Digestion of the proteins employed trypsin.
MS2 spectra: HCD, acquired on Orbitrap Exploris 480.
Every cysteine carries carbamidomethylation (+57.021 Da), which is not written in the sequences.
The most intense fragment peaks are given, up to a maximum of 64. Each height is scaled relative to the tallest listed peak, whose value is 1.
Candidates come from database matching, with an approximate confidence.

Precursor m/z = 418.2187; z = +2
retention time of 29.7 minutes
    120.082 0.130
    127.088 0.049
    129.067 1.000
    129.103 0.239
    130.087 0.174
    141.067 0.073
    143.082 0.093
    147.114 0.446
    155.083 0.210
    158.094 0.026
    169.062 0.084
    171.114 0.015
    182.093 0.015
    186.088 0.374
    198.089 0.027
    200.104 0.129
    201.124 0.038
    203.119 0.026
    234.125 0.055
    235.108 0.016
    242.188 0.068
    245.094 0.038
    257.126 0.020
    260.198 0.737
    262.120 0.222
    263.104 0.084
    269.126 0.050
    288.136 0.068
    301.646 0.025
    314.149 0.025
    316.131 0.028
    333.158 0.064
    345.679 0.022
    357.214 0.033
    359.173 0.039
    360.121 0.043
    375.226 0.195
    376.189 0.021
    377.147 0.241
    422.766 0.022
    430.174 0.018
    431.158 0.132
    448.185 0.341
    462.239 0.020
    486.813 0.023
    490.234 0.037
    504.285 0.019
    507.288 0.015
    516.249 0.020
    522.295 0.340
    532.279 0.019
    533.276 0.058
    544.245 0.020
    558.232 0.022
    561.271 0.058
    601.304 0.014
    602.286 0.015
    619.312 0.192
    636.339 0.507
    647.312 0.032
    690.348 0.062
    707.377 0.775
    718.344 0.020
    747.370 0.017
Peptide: GAANFDIK - confident, 99%
Molecular formula: C37H58N10O12 | Theoretical neutral mass: 834.4236 Da | Error: -0.9 ppm | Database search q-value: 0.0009 | Residues the ladder does not order: G1-A2
Interpreted peaks:
    120.082 0.130 immonium F
    127.088 0.049 ?
    129.067 1.000 b2
    129.103 0.239 y1-H2O
    130.087 0.174 y1-NH3
    141.067 0.073 ?
    143.082 0.093 internal AA
    147.114 0.446 y1
    155.083 0.210 ?
    158.094 0.026 internal AN-CO
    169.062 0.084 ?
    171.114 0.015 ?
    182.093 0.015 b3-H2O
    186.088 0.374 internal AN
    198.089 0.027 ?
    200.104 0.129 b3
    201.124 0.038 ?
    203.119 0.026 ?
    234.125 0.055 internal NF-CO
    235.108 0.016 internal FD-CO
    242.188 0.068 y2-H2O
    245.094 0.038 ?
    257.126 0.020 internal AAN
    260.198 0.737 y2
    262.120 0.222 internal NF
    263.104 0.084 internal FD
    269.126 0.050 ?
    288.136 0.068 ?
    301.646 0.025 ?
    314.149 0.025 b4
    316.131 0.028 ?
    333.158 0.064 internal ANF
    345.679 0.022 y6-NH3++
    357.214 0.033 y3-H2O
    359.173 0.039 ?
    360.121 0.043 ?
    375.226 0.195 y3
    376.189 0.021 internal FDI
    377.147 0.241 internal NFD
    422.766 0.022 ?
    430.174 0.018 ?
    431.158 0.132 ?
    448.185 0.341 internal ANFD
    462.239 0.020 ?
    486.813 0.023 ?
    490.234 0.037 internal NFDI
    504.285 0.019 y4-H2O
    507.288 0.015 ?
    516.249 0.020 ?
    522.295 0.340 y4
    532.279 0.019 ?
    533.276 0.058 ?
    544.245 0.020 ?
    558.232 0.022 b6-H2O
    561.271 0.058 ?
    601.304 0.014 ?
    602.286 0.015 ?
    619.312 0.192 y5-NH3
    636.339 0.507 y5
    647.312 0.032 ?
    690.348 0.062 y6-NH3
    707.377 0.775 y6
    718.344 0.020 ?
    747.370 0.017 ?